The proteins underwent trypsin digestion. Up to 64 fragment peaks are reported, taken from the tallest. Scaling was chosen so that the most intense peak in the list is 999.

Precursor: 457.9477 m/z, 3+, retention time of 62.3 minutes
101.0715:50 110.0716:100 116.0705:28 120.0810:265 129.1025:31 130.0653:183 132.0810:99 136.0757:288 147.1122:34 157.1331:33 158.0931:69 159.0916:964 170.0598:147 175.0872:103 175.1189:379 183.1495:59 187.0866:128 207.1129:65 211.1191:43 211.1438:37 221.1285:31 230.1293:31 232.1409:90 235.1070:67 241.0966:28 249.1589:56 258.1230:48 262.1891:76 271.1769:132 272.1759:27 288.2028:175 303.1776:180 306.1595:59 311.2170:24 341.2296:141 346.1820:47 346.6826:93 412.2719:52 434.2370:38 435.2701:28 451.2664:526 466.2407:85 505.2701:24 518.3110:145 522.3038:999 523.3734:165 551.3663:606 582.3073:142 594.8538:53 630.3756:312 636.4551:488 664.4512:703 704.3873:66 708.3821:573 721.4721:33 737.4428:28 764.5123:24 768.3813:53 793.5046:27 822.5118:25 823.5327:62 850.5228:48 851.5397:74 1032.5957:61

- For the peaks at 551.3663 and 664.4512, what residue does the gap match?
  The two peaks differ by 113.0849; this matches leucine or isoleucine (L/I), residue mass 113.0841.

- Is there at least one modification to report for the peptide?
  Nope.

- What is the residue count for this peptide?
  It contains 11 residues.

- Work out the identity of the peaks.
    522.3038 y4
  159.0916 imm(W)
  664.4512 b6
  551.3663 b5
  708.3821 y5
  451.2664 y3
  636.4551 a6
  175.1189 y1
  136.0757 imm(Y)
  288.2028 y2
  523.3734 a5
  341.2296 b3
  271.1769 y2-NH3
  158.0931 y1-NH3
  235.1070 int AY
  207.1129 int AY-CO
  183.1495 int PL-CO
  850.5228 b7
  258.1230 int WA
  346.1820 y5-NH3++
  434.2370 y3-NH3
  211.1438 int PL
  157.1331 a2
  230.1293 int WA-CO

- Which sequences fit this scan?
  IARPLLWAYIR (firm)

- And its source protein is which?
  Leukotriene A-4 hydrolase homolog (SMACR_09169, A0A8S9A0X3), residues 929 to 939.

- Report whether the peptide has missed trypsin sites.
  No site was missed.

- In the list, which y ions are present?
  y1, y2, y3, y4 and y5.

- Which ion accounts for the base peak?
  The ion at m/z 522.3038 is y4, corresponding to the last 4 residues (AYIR), charge 1+.